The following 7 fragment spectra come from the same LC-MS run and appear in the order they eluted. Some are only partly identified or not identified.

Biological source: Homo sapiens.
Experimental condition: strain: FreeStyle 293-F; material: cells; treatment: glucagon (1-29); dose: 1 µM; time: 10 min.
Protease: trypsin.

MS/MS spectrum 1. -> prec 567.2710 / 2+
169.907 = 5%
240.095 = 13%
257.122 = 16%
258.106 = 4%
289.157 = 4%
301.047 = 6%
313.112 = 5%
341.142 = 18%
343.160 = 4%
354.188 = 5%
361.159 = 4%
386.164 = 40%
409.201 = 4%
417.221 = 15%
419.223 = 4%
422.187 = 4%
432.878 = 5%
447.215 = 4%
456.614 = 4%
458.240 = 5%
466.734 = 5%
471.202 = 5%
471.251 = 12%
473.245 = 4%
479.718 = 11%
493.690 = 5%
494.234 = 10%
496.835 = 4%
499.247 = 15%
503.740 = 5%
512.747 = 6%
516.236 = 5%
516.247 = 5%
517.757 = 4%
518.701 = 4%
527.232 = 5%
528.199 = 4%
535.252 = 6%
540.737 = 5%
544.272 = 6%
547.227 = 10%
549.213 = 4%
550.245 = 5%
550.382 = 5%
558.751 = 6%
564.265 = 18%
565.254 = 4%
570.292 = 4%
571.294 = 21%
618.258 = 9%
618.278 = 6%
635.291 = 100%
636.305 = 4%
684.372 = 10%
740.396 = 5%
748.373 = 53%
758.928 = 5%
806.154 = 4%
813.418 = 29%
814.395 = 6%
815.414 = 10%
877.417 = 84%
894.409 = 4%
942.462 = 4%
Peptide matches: {"(+57.02)-AQEIAM(+15.99)QNR": "75%"}
Identified fragments: [(240.095, "b2-NH3"), (257.122, "b2"), (258.106, "int. QE"), (289.157, "y2"), (386.164, "b3"), (417.221, "y3"), (471.251, "a4"), (494.234, "y8-H2O^2"), (499.247, "b4"), (547.227, "y4-NH3"), (558.751, "precursor-NH3^2"), (564.265, "y4"), (570.292, "b5"), (571.294, "y5-CH4SO"), (618.258, "y5-NH3"), (635.291, "y5"), (684.372, "y6-CH4SO"), (748.373, "y6"), (813.418, "y7-CH4SO"), (877.417, "y7")]

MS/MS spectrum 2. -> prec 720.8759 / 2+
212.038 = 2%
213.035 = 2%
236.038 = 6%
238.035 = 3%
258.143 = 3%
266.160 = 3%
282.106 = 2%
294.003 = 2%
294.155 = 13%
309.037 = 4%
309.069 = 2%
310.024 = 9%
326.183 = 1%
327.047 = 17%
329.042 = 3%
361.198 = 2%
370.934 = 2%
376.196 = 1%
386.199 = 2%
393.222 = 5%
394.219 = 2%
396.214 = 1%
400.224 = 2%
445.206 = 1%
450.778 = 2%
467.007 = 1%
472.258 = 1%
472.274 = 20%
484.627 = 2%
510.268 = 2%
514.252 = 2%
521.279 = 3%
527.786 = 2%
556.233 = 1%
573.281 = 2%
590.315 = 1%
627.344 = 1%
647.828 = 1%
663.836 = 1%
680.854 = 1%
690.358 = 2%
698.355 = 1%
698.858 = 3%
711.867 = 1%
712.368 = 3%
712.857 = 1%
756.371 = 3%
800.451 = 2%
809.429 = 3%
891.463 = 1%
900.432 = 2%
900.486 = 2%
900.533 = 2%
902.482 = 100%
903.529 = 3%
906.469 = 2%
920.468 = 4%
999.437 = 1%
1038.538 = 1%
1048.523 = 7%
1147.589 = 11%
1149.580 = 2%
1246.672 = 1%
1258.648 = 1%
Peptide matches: {"(+57.02)-HVVQSISTQQEK": "70%", "H(+57.02)VVQSISTQQEK": "20%"}
Protein: ATP synthase peripheral stalk subunit b, mitochondrial (ATP5PB, P24539); Protein positions: 222-233
Identified fragments, taking the likeliest candidate: [(258.143, "y2-H2O"), (266.160, "a2"), (294.155, "b2"), (361.198, "b6^2"), (386.199, "y3-H2O"), (393.222, "b3"), (510.268, "b9-H2O^2"), (514.252, "y4-H2O"), (521.279, "b4"), (647.828, "b11^2"), (711.867, "precursor-H2O^2"), (712.368, "precursor-NH3^2"), (891.463, "b8-H2O"), (920.468, "y8"), (1048.523, "y9"), (1147.589, "y10"), (1246.672, "y11")]

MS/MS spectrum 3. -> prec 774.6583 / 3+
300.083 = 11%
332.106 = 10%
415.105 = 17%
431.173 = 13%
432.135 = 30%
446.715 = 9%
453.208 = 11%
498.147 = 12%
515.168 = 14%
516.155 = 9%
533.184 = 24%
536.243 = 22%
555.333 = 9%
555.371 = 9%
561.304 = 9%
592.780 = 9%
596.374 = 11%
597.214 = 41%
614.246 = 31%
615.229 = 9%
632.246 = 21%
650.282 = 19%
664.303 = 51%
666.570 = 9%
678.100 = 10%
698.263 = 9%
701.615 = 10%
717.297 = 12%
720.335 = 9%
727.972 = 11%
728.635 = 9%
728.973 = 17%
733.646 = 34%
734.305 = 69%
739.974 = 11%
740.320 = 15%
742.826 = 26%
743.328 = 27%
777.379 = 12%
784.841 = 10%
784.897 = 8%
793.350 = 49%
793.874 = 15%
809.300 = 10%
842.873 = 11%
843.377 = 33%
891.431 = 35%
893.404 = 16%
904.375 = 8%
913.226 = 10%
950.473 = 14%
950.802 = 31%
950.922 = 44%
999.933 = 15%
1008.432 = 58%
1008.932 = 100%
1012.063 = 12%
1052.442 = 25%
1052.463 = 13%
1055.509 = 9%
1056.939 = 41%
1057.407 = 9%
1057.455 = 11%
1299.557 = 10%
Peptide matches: {"NSDDTVTWDEYNIQM(+57.02)YDR": "25%", "NSDDTVTWDE(+57.02)YNIQMYDR": "5%", "NSDDTVTWD(+57.02)EYNIQMYDR": "5%"}
Identified fragments, taking the likeliest candidate: [(300.083, "b3-NH3"), (415.105, "b4-NH3"), (432.135, "b4"), (453.208, "y3"), (515.168, "b5-H2O"), (516.155, "b5-NH3"), (533.184, "b5"), (614.246, "b6-H2O"), (615.229, "b6-NH3"), (632.246, "b6"), (1052.442, "y16-NH3^2")]

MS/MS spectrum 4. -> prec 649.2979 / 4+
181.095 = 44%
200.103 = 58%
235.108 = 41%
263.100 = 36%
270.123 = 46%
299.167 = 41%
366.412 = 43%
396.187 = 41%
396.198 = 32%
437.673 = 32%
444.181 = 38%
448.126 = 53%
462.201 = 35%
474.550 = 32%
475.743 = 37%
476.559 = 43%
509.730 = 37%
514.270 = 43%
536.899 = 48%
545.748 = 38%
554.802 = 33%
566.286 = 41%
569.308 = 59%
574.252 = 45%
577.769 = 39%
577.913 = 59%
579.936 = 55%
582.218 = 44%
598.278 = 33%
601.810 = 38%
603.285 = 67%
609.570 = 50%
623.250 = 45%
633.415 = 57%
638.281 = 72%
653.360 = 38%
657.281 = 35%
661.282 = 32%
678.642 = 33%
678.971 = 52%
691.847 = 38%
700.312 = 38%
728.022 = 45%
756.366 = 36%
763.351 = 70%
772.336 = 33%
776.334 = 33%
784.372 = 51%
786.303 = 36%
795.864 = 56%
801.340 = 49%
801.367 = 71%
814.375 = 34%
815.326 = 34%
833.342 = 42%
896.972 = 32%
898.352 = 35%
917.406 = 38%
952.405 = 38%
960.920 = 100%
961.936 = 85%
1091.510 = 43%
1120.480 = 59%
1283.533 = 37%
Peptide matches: {"QAVDFLSNEGHIYSTVDDDH(+57.02)FK": "30%", "QAVDFLSNEGHIYSTVDDD(+57.02)HFK": "5%"}
Identified fragments, taking the likeliest candidate: [(200.103, "b2"), (299.167, "b3"), (396.187, "b4-H2O"), (603.285, "y4"), (678.642, "y17^3"), (678.971, "y17^3 isotope"), (700.312, "y5-H2O"), (795.864, "y13^2"), (815.326, "y6-H2O"), (833.342, "y6"), (917.406, "y15^2"), (952.405, "y16-NH3^2"), (960.920, "y16^2"), (1120.480, "y9"), (1283.533, "y10")]

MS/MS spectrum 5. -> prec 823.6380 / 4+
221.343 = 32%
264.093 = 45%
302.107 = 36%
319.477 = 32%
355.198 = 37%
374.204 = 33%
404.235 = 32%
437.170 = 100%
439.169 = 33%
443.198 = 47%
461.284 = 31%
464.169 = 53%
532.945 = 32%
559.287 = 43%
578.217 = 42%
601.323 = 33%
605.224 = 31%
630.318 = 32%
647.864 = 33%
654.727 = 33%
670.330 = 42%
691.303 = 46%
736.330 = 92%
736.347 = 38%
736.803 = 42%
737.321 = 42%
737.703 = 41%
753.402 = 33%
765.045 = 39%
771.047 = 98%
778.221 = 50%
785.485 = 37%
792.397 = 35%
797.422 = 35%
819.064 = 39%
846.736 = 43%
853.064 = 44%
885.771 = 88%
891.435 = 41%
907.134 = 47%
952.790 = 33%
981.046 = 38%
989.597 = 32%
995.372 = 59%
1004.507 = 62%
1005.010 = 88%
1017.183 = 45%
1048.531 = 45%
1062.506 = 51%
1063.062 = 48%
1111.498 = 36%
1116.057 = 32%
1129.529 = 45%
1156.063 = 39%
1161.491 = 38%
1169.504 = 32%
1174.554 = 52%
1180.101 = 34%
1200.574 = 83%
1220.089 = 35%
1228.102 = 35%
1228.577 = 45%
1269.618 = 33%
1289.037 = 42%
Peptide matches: {"SSFDWLTGSSTDPLVDH(+57.02)TSPSSDSLLFAHK": "30%"}
Identified fragments: [(437.170, "b4"), (601.323, "y11^2"), (605.224, "b5-H2O"), (736.330, "b6"), (771.047, "y21^3"), (792.397, "y14^2"), (819.064, "y23^3"), (1004.507, "y18^2"), (1005.010, "y18^2 isotope"), (1156.063, "y21^2"), (1169.504, "b11"), (1228.102, "y23^2"), (1269.618, "y24-H2O^2")]

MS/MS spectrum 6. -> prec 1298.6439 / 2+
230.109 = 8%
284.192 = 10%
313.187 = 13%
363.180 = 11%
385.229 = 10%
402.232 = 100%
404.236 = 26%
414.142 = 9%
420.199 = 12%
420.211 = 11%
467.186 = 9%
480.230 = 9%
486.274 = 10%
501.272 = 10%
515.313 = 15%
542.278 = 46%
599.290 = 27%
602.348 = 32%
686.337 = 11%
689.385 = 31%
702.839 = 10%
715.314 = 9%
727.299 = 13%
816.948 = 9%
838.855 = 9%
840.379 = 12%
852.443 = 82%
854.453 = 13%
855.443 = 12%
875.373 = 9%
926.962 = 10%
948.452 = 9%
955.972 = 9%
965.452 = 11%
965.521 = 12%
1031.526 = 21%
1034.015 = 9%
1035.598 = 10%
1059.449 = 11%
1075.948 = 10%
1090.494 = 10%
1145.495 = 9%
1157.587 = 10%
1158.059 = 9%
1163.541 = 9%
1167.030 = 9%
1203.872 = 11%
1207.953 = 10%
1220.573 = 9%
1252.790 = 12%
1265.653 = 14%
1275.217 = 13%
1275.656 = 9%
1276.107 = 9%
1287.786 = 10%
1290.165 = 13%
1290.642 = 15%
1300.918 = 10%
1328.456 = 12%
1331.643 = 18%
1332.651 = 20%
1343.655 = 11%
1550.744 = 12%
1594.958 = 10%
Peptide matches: {"(+57.02)-LLEEGSFQEQINWIYSSLPASK": "75%"}
Identified fragments: [(284.192, "b2"), (402.232, "y4"), (515.313, "y5"), (542.278, "b4"), (599.290, "b5"), (602.348, "y6"), (686.337, "b6"), (689.385, "y7"), (852.443, "y8"), (955.972, "y16^2"), (965.521, "y9"), (1090.494, "b9"), (1265.653, "y11"), (1331.643, "b11"), (1332.651, "b11 isotope")]

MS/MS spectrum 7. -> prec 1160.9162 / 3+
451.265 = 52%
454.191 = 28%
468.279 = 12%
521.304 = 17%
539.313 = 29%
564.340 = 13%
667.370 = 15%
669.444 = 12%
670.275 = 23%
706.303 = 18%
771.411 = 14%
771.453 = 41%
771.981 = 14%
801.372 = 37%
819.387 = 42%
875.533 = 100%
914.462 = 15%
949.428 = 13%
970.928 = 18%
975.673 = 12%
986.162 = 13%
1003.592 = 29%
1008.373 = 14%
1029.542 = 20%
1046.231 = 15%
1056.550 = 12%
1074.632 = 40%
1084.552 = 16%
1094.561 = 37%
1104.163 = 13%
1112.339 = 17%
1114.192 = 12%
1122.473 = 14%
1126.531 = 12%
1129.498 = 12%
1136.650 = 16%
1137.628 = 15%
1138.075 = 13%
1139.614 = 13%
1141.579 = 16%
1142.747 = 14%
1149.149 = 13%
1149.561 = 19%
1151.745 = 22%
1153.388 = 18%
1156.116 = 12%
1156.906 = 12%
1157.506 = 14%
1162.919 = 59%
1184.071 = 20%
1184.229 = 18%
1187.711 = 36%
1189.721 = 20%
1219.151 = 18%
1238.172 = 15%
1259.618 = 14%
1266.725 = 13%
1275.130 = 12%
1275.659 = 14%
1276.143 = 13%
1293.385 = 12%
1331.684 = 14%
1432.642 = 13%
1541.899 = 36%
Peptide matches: no confident match